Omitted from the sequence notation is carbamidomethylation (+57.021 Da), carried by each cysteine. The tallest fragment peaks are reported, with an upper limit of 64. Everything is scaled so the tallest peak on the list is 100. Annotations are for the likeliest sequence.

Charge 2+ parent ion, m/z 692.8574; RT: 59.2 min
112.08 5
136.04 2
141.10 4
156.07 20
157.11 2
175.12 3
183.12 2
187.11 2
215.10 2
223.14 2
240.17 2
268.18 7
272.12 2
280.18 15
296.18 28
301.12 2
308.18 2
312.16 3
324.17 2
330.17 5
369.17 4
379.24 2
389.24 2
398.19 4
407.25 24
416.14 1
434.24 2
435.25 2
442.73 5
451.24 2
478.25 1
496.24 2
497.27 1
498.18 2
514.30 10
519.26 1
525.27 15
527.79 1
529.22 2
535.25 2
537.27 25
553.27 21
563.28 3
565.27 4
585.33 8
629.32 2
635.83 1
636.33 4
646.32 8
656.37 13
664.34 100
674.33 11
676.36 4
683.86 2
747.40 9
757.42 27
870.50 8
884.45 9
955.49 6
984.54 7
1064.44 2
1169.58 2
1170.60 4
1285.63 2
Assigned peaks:
m/z 175.12: y1 +R
m/z 514.30: y4 +PIE
m/z 585.33: y5 +A
m/z 656.37: y6 +A
m/z 757.42: y7 +T
m/z 870.50: y8 +L
m/z 984.54: y9 +N
m/z 1170.60: y11 +GE
m/z 1285.63: y12 +D
m/z 215.10: b2 +VD
m/z 272.12: b3 +G
m/z 157.11: y1-H2O
m/z 497.27: y4-NH3
m/z 498.18: b5-NH3
m/z 187.11: a2
m/z 683.86: prec-H2O++
Best candidate: VDGENLTAAPIER
Probability correct: 99%
Formula: C58H97N17O22
Monoisotopic mass: 1383.6994 Da
Mass error: +0.6 ppm
Intensity explained: 20%
Bonds covered: 10 of 12
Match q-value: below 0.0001
Protein: Medium/long-chain-fatty-acid--CoA ligase FadD17 (fadD1, P72007)
Position in protein: 407-419
Precursor neutral mass: 1383.700 Da
Residues whose order the peaks leave open: P10-E12
Probable co-eluting peptide: LTDVAHAIETGTR/2 at m/z 692.37, with b3 330.17, y4 434.24, y5 563.28, y6 676.36, y7 747.40, y8 884.45, y9 955.49

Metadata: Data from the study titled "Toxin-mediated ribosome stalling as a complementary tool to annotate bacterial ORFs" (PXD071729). This one is from Mycobacterium tuberculosis H37Rv. The enzyme used for digestion was trypsin. Run on Orbitrap Eclipse.